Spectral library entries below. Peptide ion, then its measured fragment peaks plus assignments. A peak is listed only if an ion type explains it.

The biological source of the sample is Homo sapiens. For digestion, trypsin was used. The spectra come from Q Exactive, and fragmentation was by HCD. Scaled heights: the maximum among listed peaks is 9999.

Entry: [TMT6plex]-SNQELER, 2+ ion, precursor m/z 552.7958
158.09  2101 [y1-NH3]
175.12  9999 [y1]
230.17  4807 [whole tag]
243.11  444 [NQ internal]
243.13  513 [EL internal]
287.13  1026 [y2-NH3]
289.21  499 [a1]
304.16  514 [y2]
317.20  1321 [b1]
417.25  2836 [y3]
431.24  2065 [b2]
531.31  1517 [a3]
544.28  1253 [precursor-NH3++]
559.30  4485 [b3]
660.35  2676 [a4]
671.32  1090 [b4-NH3]
688.35  9330 [b4]
771.36  1186 [y6-NH3]
773.44  1016 [a5]
788.39  1130 [y6]
801.43  2673 [b5]
Posterior probability: 0.99

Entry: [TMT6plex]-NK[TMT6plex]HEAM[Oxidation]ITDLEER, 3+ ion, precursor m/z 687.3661
175.12  8194 [y1]
230.17  9732 [whole tag]
287.13  1776 [y2-NH3]
304.16  9238 [y2]
419.77  4445 [b3++]
484.29  6550 [b4++]
519.81  5821 [b5++]
546.29  9068 [y4]
661.31  2093 [y5]
666.03  9999 [precursor-CH4SO+++]
762.36  1992 [y6]
958.48  2208 [y8-CH4SO]
1029.52  4068 [y9-CH4SO]
1158.57  2231 [y10-CH4SO]
Posterior probability: 0.99